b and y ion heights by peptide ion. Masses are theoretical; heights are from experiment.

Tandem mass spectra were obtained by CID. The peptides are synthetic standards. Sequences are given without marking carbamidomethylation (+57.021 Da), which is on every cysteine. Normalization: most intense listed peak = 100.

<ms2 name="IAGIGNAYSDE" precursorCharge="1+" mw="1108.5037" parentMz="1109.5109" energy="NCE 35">
<mz>513.183 526.298 584.220 597.336 698.263 755.284 760.399 847.431 868.368 925.390 962.458 996.427</mz>
<y>4 6 3 9 7 30 30 9 16 100 52 9</y>
<ion>"y4" "b6" "y5" "b7" "y6" "y7" "b8" "b9" "y8" "y9" "b10" "y10"</ion>
</ms2>

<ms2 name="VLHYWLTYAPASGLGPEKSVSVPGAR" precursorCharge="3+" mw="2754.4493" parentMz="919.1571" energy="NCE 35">
<mz>350.219 400.230 450.767 499.299 513.282 563.814 586.331 592.325 648.867 677.378 685.399 699.361 701.861 720.894 756.412 772.431 804.939 812.445 840.457 863.951 900.526 921.989 972.513 1029.569 1036.036 1076.556 1085.570 1122.095 1126.621 1129.086 1147.594 1183.643 1203.626 1272.156 1296.727 1315.683 1353.749 1440.781 1572.821 1608.870</mz>
<y>14 10 1 1 12 3 6 5 1 3 3 19 2 5 2 9 72 23 64 1 7 2 83 71 1 13 1 100 6 2 19 8 72 6 1 1 2 2 1 3</y>
<ion>"b3" "y4" "y9 2+" "y5" "b4" "y11 2+" "y6" "y12 2+" "y13 2+" "y14 2+" "y7" "b5" "b12 2+" "y15 2+" "y16 2+" "y8" "y17 2+" "b6" "y18 2+" "b16 2+" "y9" "y19 2+" "y20 2+" "y10" "b19 2+" "b8" "b20 2+" "y22 2+" "y11" "b21 2+" "b9" "y12" "y23 2+" "y24 2+" "y13" "b11" "y14" "y15" "b14" "y17"</ion>
</ms2>

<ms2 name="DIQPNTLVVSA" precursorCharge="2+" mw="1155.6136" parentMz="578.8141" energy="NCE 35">
<mz>177.087 229.118 276.155 357.177 375.224 454.230 488.308 568.273 589.356 669.320 703.398 782.404 800.451 881.473 928.510 980.541 1067.573</mz>
<y>18 16 28 26 14 4 19 5 4 26 5 26 47 88 7 100 4</y>
<ion>"y2" "b2" "y3" "b3" "y4" "b4" "y5" "b5" "y6" "b6" "y7" "b7" "y8" "b8" "y9" "b9" "b10"</ion>
</ms2>

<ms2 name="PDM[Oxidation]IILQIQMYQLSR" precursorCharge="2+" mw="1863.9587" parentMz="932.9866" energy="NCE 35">
<mz>262.151 360.122 375.235 473.206 503.294 586.291 640.345 666.357 696.887 699.375 753.429 797.397 826.947 827.433 884.460 925.456 940.517 1038.540 1068.576 1166.599 1199.616 1279.683 1362.680 1392.767 1490.738 1505.851 1603.822 1690.854</mz>
<y>1 20 11 29 22 40 2 40 6 37 3 45 5 41 4 54 14 65 19 74 18 100 19 29 10 8 9 8</y>
<ion>"y2" "b3" "y3" "b4" "y4" "b5" "y10 2+" "y5" "y11 2+" "b6" "y12 2+" "y6" "y13 2+" "b7" "y14 2+" "y7" "b8" "y8" "b9" "y9" "b10" "y10" "b11" "y11" "b12" "y12" "b13" "b14"</ion>
</ms2>

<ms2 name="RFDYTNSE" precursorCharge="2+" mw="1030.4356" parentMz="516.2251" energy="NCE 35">
<mz>148.060 235.092 304.177 349.135 399.182 419.204 442.698 450.183 582.267 613.246 683.315 728.273 797.358 884.390</mz>
<y>6 64 5 21 3 10 45 19 40 6 38 4 100 83</y>
<ion>"y1" "y2" "b2" "y3" "b6 2+" "b3" "b7 2+" "y4" "b4" "y5" "b5" "y6" "b6" "b7"</ion>
</ms2>

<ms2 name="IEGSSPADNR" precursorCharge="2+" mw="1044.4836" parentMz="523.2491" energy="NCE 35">
<mz>243.134 286.643 289.162 300.155 330.159 373.675 387.187 402.186 466.707 474.219 475.226 572.279 659.311 746.343 757.336 803.364 932.407</mz>
<y>31 2 14 3 1 1 8 2 11 11 6 52 17 7 10 100 1</y>
<ion>"b2" "y5 2+" "y2" "b3" "y6 2+" "y7 2+" "b4" "y8 2+" "y9 2+" "b5" "y4" "y5" "y6" "y7" "b8" "y8" "y9"</ion>
</ms2>

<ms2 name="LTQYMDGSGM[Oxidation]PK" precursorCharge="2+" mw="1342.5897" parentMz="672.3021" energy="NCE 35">
<mz>215.139 244.166 343.198 391.201 419.675 448.222 501.207 506.261 535.254 565.236 592.276 615.760 637.301 707.303 752.328 809.350 838.343 896.382 953.403 1001.407 1100.439 1129.465 1230.513</mz>
<y>3 27 10 15 2 23 2 24 12 99 47 27 28 70 24 5 84 10 10 100 51 23 1</y>
<ion>"b2" "y2" "b3" "y3" "y8 2+" "y4" "y9 2+" "b4" "y5" "y10 2+" "y6" "y11 2+" "b5" "y7" "b6" "b7" "y8" "b8" "b9" "y9" "b10" "y10" "y11"</ion>
</ms2>

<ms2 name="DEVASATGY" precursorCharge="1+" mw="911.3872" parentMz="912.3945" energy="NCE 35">
<mz>340.150 344.145 411.187 415.182 498.219 502.214 569.257 573.251 668.325 674.299 731.321</mz>
<y>5 8 3 7 23 11 24 40 19 100 54</y>
<ion>"y3" "b3" "y4" "b4" "y5" "b5" "y6" "b6" "y7" "b7" "b8"</ion>
</ms2>

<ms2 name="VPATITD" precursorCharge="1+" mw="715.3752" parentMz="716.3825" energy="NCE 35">
<mz>235.092 268.166 369.213 449.224 482.297 520.261 583.345 617.314</mz>
<y>8 8 31 5 100 3 34 33</y>
<ion>"y2" "b3" "b4" "y4" "b5" "y5" "b6" "y6"</ion>
</ms2>

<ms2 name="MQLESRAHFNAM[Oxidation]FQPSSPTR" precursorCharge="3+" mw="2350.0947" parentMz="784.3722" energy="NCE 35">
<mz>260.106 276.167 322.672 373.190 408.705 460.251 477.235 502.233 547.283 550.769 569.271 589.265 607.790 626.293 643.309 644.336 699.827 716.827 745.366 768.357 772.395 790.361 803.875 816.403 854.390 881.926 902.917 919.463 925.442 946.433 953.462 989.963 1038.475 1046.505 1066.499 1088.999 1100.531 1110.534 1137.536 1214.573 1251.579 1285.611 1398.647</mz>
<y>6 2 1 7 2 7 8 3 3 16 3 2 18 5 19 100 8 35 6 15 28 7 2 9 74 4 3 23 16 10 24 17 7 56 10 3 11 4 6 2 7 2 2</y>
<ion>"b2" "y2" "y6 2+" "b3" "b7 2+" "y4" "b8 2+" "b4" "y5" "b9 2+" "y10 2+" "b5" "b10 2+" "y11 2+" "b11 2+" "y6" "y12 2+" "b12 2+" "b6" "y13 2+" "y7" "b13 2+" "y14 2+" "b7" "b14 2+" "y15 2+" "b15 2+" "y8" "y16 2+" "b16 2+" "b8" "y17 2+" "b18 2+" "y18 2+" "y9" "b19 2+" "b9" "y19 2+" "y10" "b10" "y11" "b11" "y12"</ion>
</ms2>

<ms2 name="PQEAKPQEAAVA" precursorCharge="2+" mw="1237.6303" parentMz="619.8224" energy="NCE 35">
<mz>226.119 355.161 426.198 454.727 490.246 525.764 554.293 571.296 575.299 588.299 651.346 685.352 779.405 813.446 884.484 908.447 979.484 1013.526 1050.521</mz>
<y>6 7 15 3 8 66 19 1 100 3 1 6 2 2 3 3 3 6 7</y>
<ion>"b2" "b3" "b4" "b8 2+" "b9 2+" "b10 2+" "b5" "y11 2+" "b11 2+" "y6" "b6" "y7" "b7" "y8" "y9" "b8" "b9" "y10" "b10"</ion>
</ms2>